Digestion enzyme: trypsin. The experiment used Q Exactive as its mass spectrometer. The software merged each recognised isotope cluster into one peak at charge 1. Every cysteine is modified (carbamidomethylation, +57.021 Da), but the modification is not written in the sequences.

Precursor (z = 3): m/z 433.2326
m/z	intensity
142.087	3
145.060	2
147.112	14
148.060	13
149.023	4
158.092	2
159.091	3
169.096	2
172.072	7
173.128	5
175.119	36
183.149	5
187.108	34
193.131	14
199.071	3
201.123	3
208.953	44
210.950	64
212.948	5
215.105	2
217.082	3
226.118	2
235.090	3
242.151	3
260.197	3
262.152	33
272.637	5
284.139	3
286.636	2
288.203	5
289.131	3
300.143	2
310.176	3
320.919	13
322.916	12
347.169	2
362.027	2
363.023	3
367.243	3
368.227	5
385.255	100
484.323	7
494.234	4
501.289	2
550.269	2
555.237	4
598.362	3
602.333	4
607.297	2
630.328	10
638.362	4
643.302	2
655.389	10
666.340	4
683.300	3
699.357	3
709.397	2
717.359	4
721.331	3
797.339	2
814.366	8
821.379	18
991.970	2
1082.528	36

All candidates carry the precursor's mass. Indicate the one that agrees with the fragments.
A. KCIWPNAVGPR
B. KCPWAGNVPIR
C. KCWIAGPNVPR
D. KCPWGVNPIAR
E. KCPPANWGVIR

B
Matching b and y ions: 2 for A, 11 for B, 2 for C, 3 for D and 3 for E.

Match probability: 99%
Ions assigned:
385.26	y3
175.12	y1
193.13	y3^2
655.39	y6
814.37	b7
484.32	y4
368.23	y3-NH3
288.20	y2
638.36	y6-NH3
555.24	b4-NH3
289.13	b2
598.36	y5
159.09	imm W
683.30	b6-NH3
367.24	y3-H2O
797.34	b7-NH3
158.09	y1-NH3
643.30	b5
286.64	b4^2
709.40	y7-NH3